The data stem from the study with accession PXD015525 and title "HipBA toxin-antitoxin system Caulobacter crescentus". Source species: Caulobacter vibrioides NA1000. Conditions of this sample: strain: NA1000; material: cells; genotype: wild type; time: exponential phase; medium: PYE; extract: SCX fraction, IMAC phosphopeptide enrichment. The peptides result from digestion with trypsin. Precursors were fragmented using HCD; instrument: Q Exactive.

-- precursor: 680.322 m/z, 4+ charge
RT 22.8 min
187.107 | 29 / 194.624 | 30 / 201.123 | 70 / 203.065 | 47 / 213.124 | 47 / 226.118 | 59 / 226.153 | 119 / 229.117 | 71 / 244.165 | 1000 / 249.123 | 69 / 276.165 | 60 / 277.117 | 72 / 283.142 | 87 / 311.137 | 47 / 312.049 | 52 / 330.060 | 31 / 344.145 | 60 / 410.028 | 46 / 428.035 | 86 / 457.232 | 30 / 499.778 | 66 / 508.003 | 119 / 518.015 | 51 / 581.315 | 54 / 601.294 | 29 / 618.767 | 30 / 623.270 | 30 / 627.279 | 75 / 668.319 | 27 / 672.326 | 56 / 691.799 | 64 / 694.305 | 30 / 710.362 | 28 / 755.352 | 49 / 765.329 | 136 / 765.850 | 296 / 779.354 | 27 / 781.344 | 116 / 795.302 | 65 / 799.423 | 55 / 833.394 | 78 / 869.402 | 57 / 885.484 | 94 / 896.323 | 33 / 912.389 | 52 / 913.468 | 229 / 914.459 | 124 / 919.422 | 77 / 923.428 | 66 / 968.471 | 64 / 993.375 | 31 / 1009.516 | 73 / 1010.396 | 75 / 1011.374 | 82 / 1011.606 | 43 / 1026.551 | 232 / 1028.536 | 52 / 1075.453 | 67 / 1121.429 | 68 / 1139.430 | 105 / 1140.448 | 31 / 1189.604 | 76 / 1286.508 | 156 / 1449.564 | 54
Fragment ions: {"y2": 244.165, "y6": 601.294, "y7": 672.326, "y10": 923.428, "y13^2": 627.279, "y14^2": 691.799, "y15^2": 765.329, "b2": 229.117, "b3": 344.145, "b4": 457.232, "b7": 799.423, "b8": 913.468, "b9": 1026.551, "b10": 1189.604, "y2-H2O": 226.153, "y13-NH3^2": 618.767, "b9-NH3": 1009.516, "a2": 201.123, "internal FE-CO": 249.123, "internal FE": 277.117, "internal YF-CO": 283.142, "internal YF": 311.137}
Sequences that fit:
1) LDDLKVDNLYFENTDGGHANGADPK (99%)
Chemical formula: C117H176N32O43 | Bonds covered: 13 of 24 | Observed mass: 2717.259 Da | Order taken from the database: L1-D2, K5-D7, N13-D15, G16-H18, N20-D23, P24-K25